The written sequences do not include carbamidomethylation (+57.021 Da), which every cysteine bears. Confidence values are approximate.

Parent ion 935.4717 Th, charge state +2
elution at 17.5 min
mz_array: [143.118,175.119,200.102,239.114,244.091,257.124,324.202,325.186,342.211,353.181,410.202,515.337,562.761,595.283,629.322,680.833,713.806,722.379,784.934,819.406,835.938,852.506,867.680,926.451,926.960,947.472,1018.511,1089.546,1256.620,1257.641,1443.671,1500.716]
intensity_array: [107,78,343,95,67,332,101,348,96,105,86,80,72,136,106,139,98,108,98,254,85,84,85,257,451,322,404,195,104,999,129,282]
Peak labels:
515.337 y4
819.406 y7 +GCS
947.472 y9 +GA
1018.511 y10 +A
1089.546 y11 +A
1257.641 y13 +PA
629.322 y13^2
1500.716 y16 +GGE
200.102 b2 +QA
257.124 b3 +G
239.114 b3-18
353.181 b4-17
410.202 b5-17
595.283 b7-18
926.451 precursor-18^2
926.960 precursor-17^2
244.091 internal GGE
Likeliest peptide: QAGIGGEPAAAGAGCSPR(+10.01)PK(+8.01)
Assignment confidence: fairly confident, 90%
PTMs: a heavy SILAC label on R18 and a heavy SILAC label on K20; Monoisotopic mass: 1868.9282 Da; Error: +0.3 ppm; Share of listed intensity explained: 72%; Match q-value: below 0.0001; Species: Homo sapiens

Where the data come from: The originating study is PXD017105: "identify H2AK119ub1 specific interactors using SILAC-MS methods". Derived from Homo sapiens. The sample: strain: HEK293T; material: nuclear extract pull-down; extract: mononucleosome pull-down, in-gel digest; bait: H2AK119ub1 mononucleosome and unmodified H2A mononucleosome mixed. Digestion protease: trypsin. Instrument and fragmentation method: Q Exactive, HCD.